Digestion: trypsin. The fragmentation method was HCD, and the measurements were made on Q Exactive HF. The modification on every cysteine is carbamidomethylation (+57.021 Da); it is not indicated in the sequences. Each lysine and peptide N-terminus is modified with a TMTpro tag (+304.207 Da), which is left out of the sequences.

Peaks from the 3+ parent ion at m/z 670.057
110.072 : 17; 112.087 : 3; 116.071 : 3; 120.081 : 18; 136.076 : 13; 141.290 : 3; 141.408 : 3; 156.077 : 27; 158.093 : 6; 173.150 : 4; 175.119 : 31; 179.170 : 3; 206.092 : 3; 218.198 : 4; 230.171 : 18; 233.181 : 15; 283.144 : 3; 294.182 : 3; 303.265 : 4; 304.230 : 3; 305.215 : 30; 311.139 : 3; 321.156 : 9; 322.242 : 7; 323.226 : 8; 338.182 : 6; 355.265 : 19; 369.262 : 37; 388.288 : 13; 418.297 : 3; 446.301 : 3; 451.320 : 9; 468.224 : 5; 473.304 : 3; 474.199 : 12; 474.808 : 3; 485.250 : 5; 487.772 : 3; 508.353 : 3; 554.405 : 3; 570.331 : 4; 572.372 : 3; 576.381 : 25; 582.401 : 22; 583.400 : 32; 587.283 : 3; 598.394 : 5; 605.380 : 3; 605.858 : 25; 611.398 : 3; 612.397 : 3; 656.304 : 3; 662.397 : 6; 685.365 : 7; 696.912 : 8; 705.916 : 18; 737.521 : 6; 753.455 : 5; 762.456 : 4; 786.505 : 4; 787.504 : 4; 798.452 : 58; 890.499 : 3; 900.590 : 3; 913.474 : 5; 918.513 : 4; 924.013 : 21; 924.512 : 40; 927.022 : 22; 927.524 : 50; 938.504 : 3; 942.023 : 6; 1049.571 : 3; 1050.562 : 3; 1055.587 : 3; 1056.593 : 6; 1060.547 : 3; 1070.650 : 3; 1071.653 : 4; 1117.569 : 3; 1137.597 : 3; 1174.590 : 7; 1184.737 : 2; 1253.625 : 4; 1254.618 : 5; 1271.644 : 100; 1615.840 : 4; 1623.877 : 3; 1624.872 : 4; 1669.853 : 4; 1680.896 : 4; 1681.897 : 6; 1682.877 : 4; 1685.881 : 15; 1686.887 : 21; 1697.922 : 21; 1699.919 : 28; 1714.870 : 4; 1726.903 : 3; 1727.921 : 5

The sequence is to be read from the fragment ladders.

For precursor m/z 670.057 and charge 3+: neutral mass 2007.149 Da.

The y series is read from the C-terminus and starts from water plus a proton (19.018):
y1 175.119: +156.101 = R
y2 338.182: +163.063 = Y
y3 485.250: +147.068 = F
y5 685.365: +200.115 = a gap (could be L/I + S, or T + V, in either order)
y6 798.452: +113.087 = L/I
y7 913.474: +115.022 = D
y8 1060.547: +147.073 = F
y9 1117.569: +57.022 = G
y10 1174.590: +57.021 = G
y11 1271.644: +97.054 = P
The gap from the last y ion to the whole peptide (MH+) is 736.51, which corresponds to K(+304.21) with the terminal +304.21

So far the sequence reads KPGGFDL<200.115>FYR, with masses in place of the unread parts. Leu and Ile weigh the same, so both are written L.

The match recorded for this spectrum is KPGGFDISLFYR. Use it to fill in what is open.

The gap of 200.115 is SL, calculated 200.116.
Total: 2007.144 Da calculated, 2007.149 Da from the precursor.

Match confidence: near certain, 99%
Interpreted peaks:
112.087 imm R-NH3
120.081 imm F
136.076 imm Y
158.093 y1-NH3
175.119 y1
305.215 tag ion
321.156 y2-NH3
338.182 y2
369.262 b1 2+
446.301 b3 2+
468.224 y3-NH3
474.199 int PGGFD
474.808 b4 2+
485.250 y3
587.283 int PGGFDI
605.858 b6 2+
662.397 b7 2+
685.365 y5
696.912 b8-H2O 2+
705.916 b8 2+
737.521 b1
753.455 b9-H2O 2+
762.456 b9 2+
798.452 y6
913.474 y7
1060.547 y8
1117.569 y9
1174.590 y10
1253.625 y11-H2O
1254.618 y11-NH3
1271.644 y11